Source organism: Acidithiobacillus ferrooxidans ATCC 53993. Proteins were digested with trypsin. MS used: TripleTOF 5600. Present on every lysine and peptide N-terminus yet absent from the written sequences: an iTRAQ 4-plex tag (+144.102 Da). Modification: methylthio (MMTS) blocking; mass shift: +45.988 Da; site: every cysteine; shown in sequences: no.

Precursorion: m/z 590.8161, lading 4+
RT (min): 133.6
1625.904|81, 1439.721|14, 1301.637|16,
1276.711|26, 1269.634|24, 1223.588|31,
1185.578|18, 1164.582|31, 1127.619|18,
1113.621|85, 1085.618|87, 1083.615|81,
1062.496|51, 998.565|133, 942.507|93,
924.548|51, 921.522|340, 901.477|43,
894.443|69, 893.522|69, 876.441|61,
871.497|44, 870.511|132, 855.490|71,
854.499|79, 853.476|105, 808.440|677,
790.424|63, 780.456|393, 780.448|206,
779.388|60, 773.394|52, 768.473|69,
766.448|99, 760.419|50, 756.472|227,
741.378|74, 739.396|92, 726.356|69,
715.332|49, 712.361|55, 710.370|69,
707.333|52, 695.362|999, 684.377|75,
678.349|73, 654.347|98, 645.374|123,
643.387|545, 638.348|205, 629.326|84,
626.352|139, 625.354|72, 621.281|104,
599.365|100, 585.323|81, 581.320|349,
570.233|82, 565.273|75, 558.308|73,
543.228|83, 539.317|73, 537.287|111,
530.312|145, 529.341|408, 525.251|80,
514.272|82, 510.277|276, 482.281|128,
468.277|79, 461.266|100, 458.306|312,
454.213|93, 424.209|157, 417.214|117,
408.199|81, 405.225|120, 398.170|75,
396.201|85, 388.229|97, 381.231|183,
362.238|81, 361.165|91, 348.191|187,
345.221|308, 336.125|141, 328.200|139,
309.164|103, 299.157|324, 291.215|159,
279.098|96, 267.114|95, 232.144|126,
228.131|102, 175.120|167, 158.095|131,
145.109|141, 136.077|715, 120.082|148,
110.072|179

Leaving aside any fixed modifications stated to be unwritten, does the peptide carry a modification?
No modifications to list.

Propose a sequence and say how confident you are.
VHEAGGLLYYDGANLNAILGR
Reliability: high, 99%

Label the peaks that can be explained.
mz,ion
175.12,y1+
232.14,y2+
345.22,y3+
458.31,y4+
529.34,y5+
643.39,y6+
756.47,y7+
870.51,y8+
998.57,y10+
1113.62,y11+
1439.72,y13+
381.23,b2+
510.28,b3+
581.32,b4+
638.35,b5+
695.36,b6+
808.44,b7+
921.52,b8+
461.27,b8++
158.10,y1-NH3+
328.20,y3-NH3+
626.35,y6-NH3+
853.48,y8-NH3+
790.42,b7-H2O+
482.28,a3+
780.45,a7+
279.10,internal YD
110.07,imm. H
136.08,imm. Y
145.11,intact tag

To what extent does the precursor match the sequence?
The error is -2.3 ppm relative to the theoretical m/z of 590.8174.

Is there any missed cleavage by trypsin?
None were missed.